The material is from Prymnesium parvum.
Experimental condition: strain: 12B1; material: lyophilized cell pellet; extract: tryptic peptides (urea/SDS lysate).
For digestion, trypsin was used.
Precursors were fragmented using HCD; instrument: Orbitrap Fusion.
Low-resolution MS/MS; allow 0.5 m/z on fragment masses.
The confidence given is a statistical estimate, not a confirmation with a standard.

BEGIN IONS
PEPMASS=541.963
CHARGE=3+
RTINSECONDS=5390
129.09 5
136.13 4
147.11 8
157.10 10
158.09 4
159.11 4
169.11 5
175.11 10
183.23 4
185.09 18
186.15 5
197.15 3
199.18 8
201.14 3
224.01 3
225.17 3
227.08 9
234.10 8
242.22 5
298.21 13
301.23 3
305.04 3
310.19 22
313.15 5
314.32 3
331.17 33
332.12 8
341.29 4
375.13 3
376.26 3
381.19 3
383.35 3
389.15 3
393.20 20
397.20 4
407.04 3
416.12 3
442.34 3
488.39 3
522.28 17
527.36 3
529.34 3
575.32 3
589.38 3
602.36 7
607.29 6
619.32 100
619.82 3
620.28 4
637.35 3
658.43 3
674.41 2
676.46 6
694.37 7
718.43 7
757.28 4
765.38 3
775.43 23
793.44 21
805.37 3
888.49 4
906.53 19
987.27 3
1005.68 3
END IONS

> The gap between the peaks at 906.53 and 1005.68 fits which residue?
Peak-to-peak difference 99.15; matches valine (V), residue mass 99.07.

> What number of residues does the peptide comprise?
It has 15 residues.

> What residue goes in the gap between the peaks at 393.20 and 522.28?
The distance between the peaks is 129.08, which fits the residue mass of glutamate (E), 129.04.

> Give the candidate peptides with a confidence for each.
TPAHSLSVLVPEAFR
Confidence in the match: 99%

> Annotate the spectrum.
| m/z | ion |
|---|---|
| 157.10 | y1-H2O+ |
| 175.11 | y1+ |
| 197.15 | y3++ |
| 199.18 | b2+ |
| 242.22 | a3+ |
| 310.19 | y5++ |
| 393.20 | y3+ |
| 397.20 | b8++ |
| 522.28 | y4+ |
| 589.38 | b6-H2O+ |
| 607.29 | b6+ |
| 619.32 | y5+ |
| 694.37 | b7+ |
| 718.43 | y6+ |
| 775.43 | b8-H2O+ |
| 793.44 | b8+ |
| 888.49 | b9-H2O+ |
| 906.53 | b9+ |
| 1005.68 | b10+ |

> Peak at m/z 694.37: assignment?
The signal at m/z 694.37 is annotated b7+: the first 7 residues (TPAHSLS), charge 1+.

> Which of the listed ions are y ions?
y1, y3, y4, y5 and y6.